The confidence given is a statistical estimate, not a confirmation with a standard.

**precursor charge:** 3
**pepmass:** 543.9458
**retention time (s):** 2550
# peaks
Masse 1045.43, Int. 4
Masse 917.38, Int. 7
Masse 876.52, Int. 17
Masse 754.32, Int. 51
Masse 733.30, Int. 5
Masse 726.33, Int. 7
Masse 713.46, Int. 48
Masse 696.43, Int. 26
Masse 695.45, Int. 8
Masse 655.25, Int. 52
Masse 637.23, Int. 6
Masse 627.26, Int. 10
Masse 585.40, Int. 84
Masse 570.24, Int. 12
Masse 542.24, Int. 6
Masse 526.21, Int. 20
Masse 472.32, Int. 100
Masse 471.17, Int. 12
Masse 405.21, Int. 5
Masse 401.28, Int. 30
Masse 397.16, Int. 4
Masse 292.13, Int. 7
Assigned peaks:
* 401.28 = y3
* 472.32 = y4
* 585.40 = y5
* 713.46 = y6
* 876.52 = y7
* 397.16 = b4
* 526.21 = b5
* 655.25 = b6
* 754.32 = b7
* 917.38 = b8
* 1045.43 = b9
* 696.43 = y6-NH3
* 637.23 = b6-H2O
* 627.26 = a6
* 292.13 = int. YQ
* 405.21 = int. YQL
* 471.17 = int. PDEE
* 570.24 = int. PDEEV
ID: PSPDEEVYQLALLR - 0.99
PTMs: none
Elemental formula: C73H116N18O24
Theoretical neutral mass: 1628.8410 Da
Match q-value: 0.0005
Source protein: Laccase BP76 (A0A0S3AND7)
Position in protein: 356-369
Precursor neutral mass: 1628.816 Da
Order taken from the database: P1-D4, L12-R14

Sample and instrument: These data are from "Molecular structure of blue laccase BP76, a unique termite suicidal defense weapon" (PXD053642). Sample: Neocapritermes taracua. Protein cleavage by trypsin. Instrument: timsTOF SCP.